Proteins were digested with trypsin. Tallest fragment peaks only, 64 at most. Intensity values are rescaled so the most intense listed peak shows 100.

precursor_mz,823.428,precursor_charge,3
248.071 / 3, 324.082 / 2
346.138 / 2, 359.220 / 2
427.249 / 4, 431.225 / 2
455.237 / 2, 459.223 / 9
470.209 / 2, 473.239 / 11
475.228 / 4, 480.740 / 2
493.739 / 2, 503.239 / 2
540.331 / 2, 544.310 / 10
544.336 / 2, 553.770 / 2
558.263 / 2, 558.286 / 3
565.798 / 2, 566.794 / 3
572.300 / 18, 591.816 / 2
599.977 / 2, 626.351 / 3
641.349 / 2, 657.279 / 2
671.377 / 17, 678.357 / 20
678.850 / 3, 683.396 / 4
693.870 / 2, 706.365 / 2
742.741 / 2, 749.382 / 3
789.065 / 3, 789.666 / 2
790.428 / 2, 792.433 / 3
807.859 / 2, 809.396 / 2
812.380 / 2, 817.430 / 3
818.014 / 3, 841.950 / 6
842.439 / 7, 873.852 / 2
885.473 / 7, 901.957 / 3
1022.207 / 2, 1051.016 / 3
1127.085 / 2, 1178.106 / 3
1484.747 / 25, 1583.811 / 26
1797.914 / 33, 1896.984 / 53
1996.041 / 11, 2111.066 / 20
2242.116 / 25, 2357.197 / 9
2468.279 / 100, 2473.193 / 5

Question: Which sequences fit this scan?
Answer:
- LLMDVVDVVEPQGSLKELPC[+57.0215]AR | firm

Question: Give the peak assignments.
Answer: 455.24 b4-H2O, 459.22 internal LMDV, 473.24 b4, 503.24 y4, 565.80 y10^2, 572.30 b5, 671.38 b6, 678.36 y12^2, 817.43 precursor-H2O^3, 841.95 y15^2, 885.47 b8, 1178.11 y21^2, 1484.75 y13, 1583.81 y14, 1797.91 y16, 1896.98 y17, 1996.04 y18, 2111.07 y19, 2242.12 y20, 2468.28 precursor

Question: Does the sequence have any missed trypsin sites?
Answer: The missed-cleavage count is 1, with no cut after K16.

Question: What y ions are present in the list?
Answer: y4, y10, y12, y13, y14, y15, y16, y17, y18, y19, y20 and y21.